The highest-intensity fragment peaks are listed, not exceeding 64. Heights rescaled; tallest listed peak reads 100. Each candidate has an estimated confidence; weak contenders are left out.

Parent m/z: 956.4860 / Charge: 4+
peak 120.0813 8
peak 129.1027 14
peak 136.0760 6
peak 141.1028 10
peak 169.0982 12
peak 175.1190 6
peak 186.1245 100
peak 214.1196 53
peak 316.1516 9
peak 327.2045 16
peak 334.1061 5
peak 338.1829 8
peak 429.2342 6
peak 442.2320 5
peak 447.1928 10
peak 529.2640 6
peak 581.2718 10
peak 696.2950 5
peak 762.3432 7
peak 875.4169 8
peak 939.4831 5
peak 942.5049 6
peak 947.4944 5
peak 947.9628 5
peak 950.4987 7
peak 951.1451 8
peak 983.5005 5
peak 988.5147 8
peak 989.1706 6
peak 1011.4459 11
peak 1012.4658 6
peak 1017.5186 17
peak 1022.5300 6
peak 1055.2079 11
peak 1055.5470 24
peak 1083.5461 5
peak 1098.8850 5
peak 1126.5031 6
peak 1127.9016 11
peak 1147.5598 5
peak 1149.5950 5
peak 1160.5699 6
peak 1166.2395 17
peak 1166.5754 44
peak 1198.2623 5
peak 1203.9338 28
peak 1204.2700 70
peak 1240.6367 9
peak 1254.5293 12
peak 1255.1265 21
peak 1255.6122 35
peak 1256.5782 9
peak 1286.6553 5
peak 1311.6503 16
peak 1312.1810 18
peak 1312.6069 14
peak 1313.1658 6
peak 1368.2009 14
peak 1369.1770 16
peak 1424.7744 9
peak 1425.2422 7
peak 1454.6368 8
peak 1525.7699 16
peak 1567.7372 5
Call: NVLDSMISDILISQEAERLKITVQDSEVDNEYR 99%
Modifications: none; Theoretical neutral mass: 3821.8993 Da; Explained intensity: 68%; Source protein: Peptidyl-prolyl cis-trans isomerase domain protein (DVU_1901, Q72AT9); Precursor neutral mass: 3821.915 Da; Residues the ladder does not order: N1-V2, D9-I10, S13-Q14, E15-K20, T22-V23, Q24-D25, S26-V28, N30-E31
What each peak is: 136.0760 = imm. Y, 175.1190 = y1, 186.1245 = a2, 214.1196 = b2, 316.1516 = int LDS, 327.2045 = b3, 334.1061 = int DSM, 338.1829 = y2, 429.2342 = int ISDI, 442.2320 = b4, 447.1928 = int LDSM, 529.2640 = b5, 581.2718 = y4, 696.2950 = y5, 988.5147 = y25³⁺, 1011.4459 = y8, 1017.5186 = y26³⁺, 1055.2079 = y27³⁺, 1055.5470 = b19-H2O²⁺, 1098.8850 = y28³⁺, 1127.9016 = y29³⁺, 1147.5598 = y19²⁺, 1166.2395 = y30³⁺, 1166.5754 = y30³⁺ 13C, 1203.9338 = y31³⁺, 1204.2700 = y31³⁺ 13C, 1254.5293 = y10, 1255.1265 = y21²⁺, 1311.6503 = y22²⁺, 1368.2009 = y23²⁺, 1454.6368 = y12, 1525.7699 = y26²⁺, 1567.7372 = y13

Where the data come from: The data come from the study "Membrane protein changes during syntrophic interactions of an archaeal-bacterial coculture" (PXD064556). The study covers Nitratidesulfovibrio vulgaris str. Hildenborough and Methanococcus maripaludis S2. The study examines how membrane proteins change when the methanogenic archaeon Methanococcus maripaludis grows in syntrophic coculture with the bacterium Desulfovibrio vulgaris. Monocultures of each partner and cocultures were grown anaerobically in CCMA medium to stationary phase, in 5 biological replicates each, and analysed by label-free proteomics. Sample conditions: material: whole cells; medium: CCMA medium, anaerobic, 37 °C; time: stationary phase. Protease for the digest: trypsin. The instrument was Orbitrap Exploris 480, and the fragmentation method was HCD.